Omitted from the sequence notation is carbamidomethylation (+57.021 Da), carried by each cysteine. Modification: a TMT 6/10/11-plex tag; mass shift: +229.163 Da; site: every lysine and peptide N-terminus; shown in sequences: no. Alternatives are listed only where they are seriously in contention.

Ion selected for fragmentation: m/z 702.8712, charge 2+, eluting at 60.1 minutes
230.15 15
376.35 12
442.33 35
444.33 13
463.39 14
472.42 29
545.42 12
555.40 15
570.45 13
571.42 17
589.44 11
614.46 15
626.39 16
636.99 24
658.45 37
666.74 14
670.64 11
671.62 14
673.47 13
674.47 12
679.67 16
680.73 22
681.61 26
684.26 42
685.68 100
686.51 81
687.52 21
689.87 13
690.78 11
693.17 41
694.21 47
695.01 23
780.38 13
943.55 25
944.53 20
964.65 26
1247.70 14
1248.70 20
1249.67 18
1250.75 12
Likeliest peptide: TMPATEQELR
Confidence: 0.90
Modified residues: only the fixed ones
Molecular formula: C56[13C]4H102N15[15N]O20S
Precursor error: -0.2 ppm
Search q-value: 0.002
Source protein: Uncharacterized protein (Synpcc7942_0547, Q31QU0)
Location: 27-36
Organism: Synechococcus elongatus
Neutral mass: 1403.728 Da
Stretches of unproven order: T1-M2, P3-E6, Q7-R10
Peak annotations: 444.33 = b2-18 | 463.39 = y8-18^2 | 472.42 = y8^2 | 545.42 = y4 | 694.21 = parent-18^2 | 943.55 = y8

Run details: The sample was prepared from Synechococcus elongatus PCC 7942 = FACHB-805. Pellet and supernatant proteins chloroform-methanol extracted, trypsin digested, TMT labelled and fractionated; nano C18 Reprosil column, 180 min ACN gradient, Orbitrap Fusion Lumos DDA top20 HCD. Proteolysis was carried out with trypsin. Spectra were acquired by CID fragmentation; the instrument was Orbitrap Fusion Lumos. Expect fragment mass errors of up to 0.5 m/z.